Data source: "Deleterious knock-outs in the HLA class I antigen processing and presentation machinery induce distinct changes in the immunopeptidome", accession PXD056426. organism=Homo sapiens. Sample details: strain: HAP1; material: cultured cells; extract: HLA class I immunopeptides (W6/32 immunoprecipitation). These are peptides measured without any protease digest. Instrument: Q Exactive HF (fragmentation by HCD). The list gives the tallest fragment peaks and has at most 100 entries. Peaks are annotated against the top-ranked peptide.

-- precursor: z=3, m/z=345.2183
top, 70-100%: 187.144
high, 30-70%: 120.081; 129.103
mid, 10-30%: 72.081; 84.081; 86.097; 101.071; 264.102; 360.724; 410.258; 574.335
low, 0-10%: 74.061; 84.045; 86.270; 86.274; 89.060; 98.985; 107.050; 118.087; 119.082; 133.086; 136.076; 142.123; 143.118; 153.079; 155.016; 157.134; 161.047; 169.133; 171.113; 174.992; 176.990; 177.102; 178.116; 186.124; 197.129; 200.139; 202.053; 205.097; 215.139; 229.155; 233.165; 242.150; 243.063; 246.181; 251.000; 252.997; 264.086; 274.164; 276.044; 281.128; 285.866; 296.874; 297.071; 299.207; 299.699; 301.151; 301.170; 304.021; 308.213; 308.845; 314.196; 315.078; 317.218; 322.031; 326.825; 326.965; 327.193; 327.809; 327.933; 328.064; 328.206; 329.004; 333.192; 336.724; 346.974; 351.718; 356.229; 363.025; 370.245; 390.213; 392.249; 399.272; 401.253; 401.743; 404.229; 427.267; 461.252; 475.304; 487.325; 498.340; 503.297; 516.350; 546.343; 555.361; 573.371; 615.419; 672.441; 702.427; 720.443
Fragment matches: y_1 (118.09), y_2 (246.18), y_3 (317.22), y_5 (487.33), y_6 (615.42), y_6++ (308.21), y_7 (672.44), y_7++ (336.72), y_8++ (410.26), b_2 (215.14), b_5++ (274.16), y_2-NH3 (229.16), y_3-H2O (299.21), y_6-NH3++ (299.70), y_8-NH3++ (401.74), b_2-H2O (197.13), a_1 (74.06), a_2 (187.14), int GI-CO (143.12), int GI (171.11), int FG-CO (177.10), int GK (186.12), int AK (200.14), int FG (205.10), int GIA (242.15), int FGK (333.19), int GKGI (356.23), int KGIA (370.25), int FGKG (390.21), imm(V) (72.08), imm(K-NH3) (84.08), imm(L/I) (86.10), imm(F) (120.08)
Proposed peptide: TIFGKGIAKV - 99%
Molecular formula: C49H84N12O12; Mass error: -0.1 ppm; Backbone bonds with an ion: 7 of 9; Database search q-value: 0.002; Organism: Homo sapiens; Order not fixed by the main ion series: T1-I2, G6-I7